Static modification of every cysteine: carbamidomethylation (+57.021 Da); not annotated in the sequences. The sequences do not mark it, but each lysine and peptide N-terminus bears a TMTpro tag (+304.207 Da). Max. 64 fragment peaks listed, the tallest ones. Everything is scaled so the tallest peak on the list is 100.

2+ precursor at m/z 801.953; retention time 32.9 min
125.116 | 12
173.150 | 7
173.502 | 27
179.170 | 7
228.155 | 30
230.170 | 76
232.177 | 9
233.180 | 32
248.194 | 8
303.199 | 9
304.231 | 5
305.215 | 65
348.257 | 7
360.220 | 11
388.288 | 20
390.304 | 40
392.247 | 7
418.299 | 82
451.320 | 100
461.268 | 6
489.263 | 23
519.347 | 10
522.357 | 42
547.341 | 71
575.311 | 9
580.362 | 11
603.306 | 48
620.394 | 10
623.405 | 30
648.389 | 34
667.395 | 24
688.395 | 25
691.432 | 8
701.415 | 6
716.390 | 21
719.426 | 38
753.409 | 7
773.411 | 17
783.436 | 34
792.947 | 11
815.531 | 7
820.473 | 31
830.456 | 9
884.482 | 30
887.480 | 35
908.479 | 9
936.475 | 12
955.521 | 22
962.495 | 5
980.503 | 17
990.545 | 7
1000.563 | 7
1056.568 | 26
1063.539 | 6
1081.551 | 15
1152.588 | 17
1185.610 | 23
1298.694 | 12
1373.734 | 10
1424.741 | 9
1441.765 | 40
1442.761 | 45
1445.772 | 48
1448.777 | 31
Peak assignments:
y1	451.320
y2	522.357
y3	623.405
y4	783.436
y5	884.482
y6	955.521
y7	1056.568
y8	1185.610
b1	418.299
b2	547.341
b3	648.389
b4	719.426
b5	820.473
b6	980.503
b7	1081.551
b8	1152.588
b4-H2O	701.415
b6-H2O	962.495
b7-H2O	1063.539
a1	390.304
a2	519.347
a3	620.394
a4	691.432
p-H2O++	792.947
intact tag	305.215
Match: LETATCTAK
How sure: firm
Other candidates: none in contention
Mods: only the fixed ones | Elemental formula: C56[13C]14H121N13[15N]4O22S | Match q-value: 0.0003 | Precursor neutral mass: 1601.891 Da

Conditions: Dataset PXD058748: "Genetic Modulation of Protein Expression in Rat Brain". The sample material stems from Rattus norvegicus. Sample conditions: material: whole brain. Enzyme used for proteolysis: trypsin. Spectra from Orbitrap Fusion, fragmentation method HCD.